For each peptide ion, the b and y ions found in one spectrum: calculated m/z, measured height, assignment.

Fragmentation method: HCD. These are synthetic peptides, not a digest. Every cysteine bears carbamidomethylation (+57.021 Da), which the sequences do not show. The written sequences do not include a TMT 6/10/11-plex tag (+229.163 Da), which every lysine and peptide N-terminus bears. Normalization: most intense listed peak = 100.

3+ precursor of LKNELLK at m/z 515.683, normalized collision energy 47
x:343.254 i:47 assignment:b1
x:350.760 i:13 assignment:b2^2
x:376.276 i:100 assignment:y1
x:407.781 i:21 assignment:b3^2
x:472.302 i:94 assignment:b4^2
x:489.360 i:55 assignment:y2
x:528.845 i:26 assignment:b5^2
x:585.387 i:5 assignment:b6^2
x:601.897 i:9 assignment:y6^2
x:602.444 i:22 assignment:y3
x:700.512 i:3 assignment:b2
x:731.486 i:10 assignment:y4
x:814.555 i:5 assignment:b3
x:845.529 i:15 assignment:y5
x:943.598 i:10 assignment:b4
x:1056.682 i:3 assignment:b5

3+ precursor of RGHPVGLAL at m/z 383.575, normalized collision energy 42
x:132.102 i:79 assignment:y1
x:193.639 i:2 assignment:b1^2
x:203.139 i:15 assignment:y2
x:222.150 i:7 assignment:b2^2
x:290.679 i:71 assignment:b3^2
x:339.206 i:100 assignment:b4^2
x:386.271 i:14 assignment:b1
x:388.740 i:59 assignment:b5^2
x:417.251 i:83 assignment:b6^2
x:443.293 i:20 assignment:b2
x:473.793 i:4 assignment:b7^2
x:580.352 i:67 assignment:b3
x:677.404 i:2 assignment:b4
x:776.473 i:2 assignment:b5
x:833.494 i:9 assignment:b6

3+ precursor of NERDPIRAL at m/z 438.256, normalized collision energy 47
x:132.102 i:20 assignment:y1
x:203.139 i:9 assignment:y2
x:285.192 i:2 assignment:y5^2
x:315.182 i:31 assignment:b3^2
x:344.213 i:80 assignment:b1
x:359.240 i:35 assignment:y3
x:372.696 i:100 assignment:b4^2
x:421.222 i:19 assignment:b5^2
x:472.324 i:20 assignment:y4
x:473.256 i:50 assignment:b2
x:477.764 i:7 assignment:b6^2
x:569.377 i:79 assignment:y5
x:629.357 i:3 assignment:b3
x:684.404 i:2 assignment:y6
x:744.384 i:2 assignment:b4

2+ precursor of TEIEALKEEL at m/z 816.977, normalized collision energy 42
x:132.102 i:1 assignment:y1
x:331.218 i:39 assignment:b1
x:460.260 i:100 assignment:b2
x:573.345 i:36 assignment:b3
x:622.387 i:18 assignment:b7^2
x:686.908 i:14 assignment:b8^2
x:702.387 i:76 assignment:b4
x:747.445 i:30 assignment:y4
x:751.429 i:11 assignment:b9^2
x:773.424 i:63 assignment:b5
x:860.529 i:13 assignment:y5
x:886.508 i:29 assignment:b6
x:931.566 i:17 assignment:y6
x:1060.609 i:14 assignment:y7
x:1173.693 i:6 assignment:y8
x:1302.735 i:5 assignment:y9

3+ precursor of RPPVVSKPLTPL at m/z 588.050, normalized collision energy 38
x:193.639 i:2 assignment:b1^2
x:229.155 i:100 assignment:y2
x:330.202 i:12 assignment:y3
x:340.226 i:3 assignment:b4^2
x:386.271 i:22 assignment:b1
x:389.760 i:5 assignment:b5^2
x:433.276 i:3 assignment:b6^2
x:540.339 i:4 assignment:y5
x:611.905 i:35 assignment:b7^2
x:660.432 i:4 assignment:b8^2
x:679.445 i:2 assignment:b4
x:688.939 i:8 assignment:y11^2
x:716.974 i:28 assignment:b9^2
x:767.498 i:33 assignment:b10^2
x:778.514 i:1 assignment:b5
x:865.546 i:2 assignment:b6
x:984.629 i:2 assignment:y7
x:1376.871 i:1 assignment:y11

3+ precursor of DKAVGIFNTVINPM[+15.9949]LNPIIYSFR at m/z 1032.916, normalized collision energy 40
x:175.119 i:11 assignment:y1
x:322.187 i:4 assignment:y2
x:345.197 i:12 assignment:b1
x:351.731 i:2 assignment:b2^2
x:387.250 i:10 assignment:b3^2
x:409.219 i:8 assignment:y3
x:436.784 i:17 assignment:b4^2
x:448.255 i:3 assignment:y7^2
x:465.295 i:43 assignment:b5^2
x:505.277 i:2 assignment:y8^2
x:521.837 i:50 assignment:b6^2
x:572.283 i:11 assignment:y4
x:595.371 i:43 assignment:b7^2
x:652.392 i:100 assignment:b8^2
x:685.367 i:10 assignment:y5
x:702.455 i:10 assignment:b2
x:702.916 i:49 assignment:b9^2
x:752.450 i:11 assignment:b10^2
x:773.492 i:15 assignment:b3
x:798.451 i:3 assignment:y6
x:808.992 i:3 assignment:b11^2
x:866.014 i:4 assignment:b12^2
x:872.561 i:14 assignment:b4
x:895.504 i:48 assignment:y7
x:929.582 i:25 assignment:b5
x:1009.547 i:22 assignment:y8
x:1042.666 i:21 assignment:b6
x:1122.631 i:24 assignment:y9
x:1189.734 i:8 assignment:b7
x:1206.690 i:5 assignment:b18^2
x:1366.719 i:6 assignment:y11
x:1404.825 i:5 assignment:b9
x:1480.762 i:3 assignment:y12
x:1503.894 i:4 assignment:b10

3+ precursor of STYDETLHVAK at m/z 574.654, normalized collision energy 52
x:317.202 i:42 assignment:b1
x:376.276 i:54 assignment:y1
x:418.250 i:52 assignment:b2
x:447.313 i:85 assignment:y2
x:546.381 i:33 assignment:y3
x:581.313 i:20 assignment:b3
x:683.440 i:5 assignment:y4
x:696.340 i:100 assignment:b4
x:825.383 i:34 assignment:b5
x:926.430 i:8 assignment:b6

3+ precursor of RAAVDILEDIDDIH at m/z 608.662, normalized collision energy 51
x:156.077 i:82 assignment:y1
x:193.639 i:4 assignment:b1^2
x:229.158 i:2 assignment:b2^2
x:264.676 i:5 assignment:b3^2
x:269.161 i:5 assignment:y2
x:314.211 i:3 assignment:b4^2
x:371.724 i:100 assignment:b5^2
x:386.271 i:4 assignment:b1
x:428.266 i:8 assignment:b6^2
x:457.308 i:1 assignment:b2
x:484.808 i:5 assignment:b7^2
x:528.346 i:3 assignment:b3
x:549.329 i:2 assignment:b8^2
x:606.843 i:4 assignment:b9^2
x:627.414 i:4 assignment:b4
x:742.441 i:28 assignment:b5
x:855.525 i:5 assignment:b6
x:1212.679 i:2 assignment:b9

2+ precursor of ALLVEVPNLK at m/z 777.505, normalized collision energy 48
x:301.207 i:100 assignment:b1
x:376.276 i:25 assignment:y1
x:414.291 i:81 assignment:b2
x:489.360 i:10 assignment:y2
x:527.375 i:53 assignment:b3
x:603.403 i:5 assignment:y3
x:626.444 i:21 assignment:b4
x:700.456 i:19 assignment:y4
x:755.486 i:20 assignment:b5
x:799.524 i:2 assignment:y5
x:854.555 i:2 assignment:b6

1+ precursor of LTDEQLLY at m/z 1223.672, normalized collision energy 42
x:343.254 i:41 assignment:b1
x:444.302 i:16 assignment:b2
x:559.329 i:100 assignment:b3
x:688.371 i:40 assignment:b4
x:816.430 i:21 assignment:b5
x:929.514 i:2 assignment:b6